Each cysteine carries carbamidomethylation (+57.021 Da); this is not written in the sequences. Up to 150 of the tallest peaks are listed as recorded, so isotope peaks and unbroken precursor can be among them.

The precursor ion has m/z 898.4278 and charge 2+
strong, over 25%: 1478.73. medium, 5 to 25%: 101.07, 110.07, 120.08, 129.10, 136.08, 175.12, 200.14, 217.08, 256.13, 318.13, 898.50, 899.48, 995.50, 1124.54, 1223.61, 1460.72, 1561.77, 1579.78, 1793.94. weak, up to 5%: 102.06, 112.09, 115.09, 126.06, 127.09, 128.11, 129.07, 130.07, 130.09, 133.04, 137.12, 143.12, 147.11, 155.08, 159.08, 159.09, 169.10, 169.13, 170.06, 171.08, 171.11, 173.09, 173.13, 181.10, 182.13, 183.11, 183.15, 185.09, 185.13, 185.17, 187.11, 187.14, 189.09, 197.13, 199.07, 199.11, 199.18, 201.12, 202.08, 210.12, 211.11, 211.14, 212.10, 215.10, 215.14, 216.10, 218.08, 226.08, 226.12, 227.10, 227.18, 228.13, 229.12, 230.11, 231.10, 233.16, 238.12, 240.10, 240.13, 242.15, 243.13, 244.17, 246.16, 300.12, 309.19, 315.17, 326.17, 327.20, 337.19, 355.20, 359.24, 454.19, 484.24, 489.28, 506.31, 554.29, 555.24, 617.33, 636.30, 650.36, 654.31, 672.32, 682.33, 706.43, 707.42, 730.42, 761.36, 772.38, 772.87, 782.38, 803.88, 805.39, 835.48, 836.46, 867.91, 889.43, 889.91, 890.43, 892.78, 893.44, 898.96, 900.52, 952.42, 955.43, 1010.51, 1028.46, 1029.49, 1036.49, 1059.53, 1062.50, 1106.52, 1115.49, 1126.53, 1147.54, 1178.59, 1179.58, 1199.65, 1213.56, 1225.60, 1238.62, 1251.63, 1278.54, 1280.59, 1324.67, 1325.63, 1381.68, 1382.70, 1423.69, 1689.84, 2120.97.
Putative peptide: SETPGTVECESLFLAR
Match probability: 0.99
Alternatives: nothing close
Mods: only the fixed ones
Chemical formula: C76H122N20O28S
Calculated monoisotopic mass: 1794.8458 Da
Precursor error: -2.7 ppm
From protein: PHD finger protein 3 (PHF3, A0A8V0X5R8)
Order not fixed by the main ion series: S1-E2, S11-L12
Ions assigned: 102.06 = Imm-E, 112.09 = Imm-R-NH3, 120.08 = Imm-F, 127.09 = PG-CO internal, 133.04 = Imm-C(cam), 155.08 = PG internal, 159.08 = GT internal, 171.11 = TP-CO internal, 173.13 = TV-CO internal, 175.12 = y1, 181.10 = TP-H2O internal, 183.11 = TV-H2O internal, 185.13 = LA internal, 189.09 = a2, 199.07 = b2-H2O, 199.11 = TP internal, 201.12 = TV internal, 211.11 = VE-H2O internal, 217.08 = b2, 218.08 = b2 M+1, 229.12 = VE internal, 231.10 = ET internal, 238.12 = TPG-H2O internal, 246.16 = y2, 256.13 = TPG internal, 300.12 = b3-H2O, 318.13 = b3, 355.20 = PGTV internal, 359.24 = y3, 454.19 = b5-H2O, 484.24 = PGTVE internal, 506.31 = y4, 555.24 = b6-H2O, 654.31 = b7-H2O, 672.32 = b7, 682.33 = y12-H2O^2, 706.43 = y6, 835.48 = y7, 889.43 = precursor-H2O^2, 889.91 = precursor-NH3^2, 995.50 = y8, 1124.54 = y9, 1223.61 = y10, 1324.67 = y11, 1381.68 = y12, 1460.72 = y13-H2O, 1478.73 = y13, 1561.77 = y14-H2O, 1579.78 = y14

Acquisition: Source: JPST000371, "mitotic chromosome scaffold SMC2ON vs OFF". Sample organism: Gallus gallus. The study compares the protein composition of mitotic chromosome scaffolds from chicken cells with the condensin subunit SMC2 switched on or off. It uses SILAC labelling so that both conditions are mixed and quantified within the same runs. The sample: material: mitotic chromosome scaffold; silac mix: SMC2 on versus SMC2 off. Digested with trypsin. The spectra were recorded on LTQ Orbitrap Velos.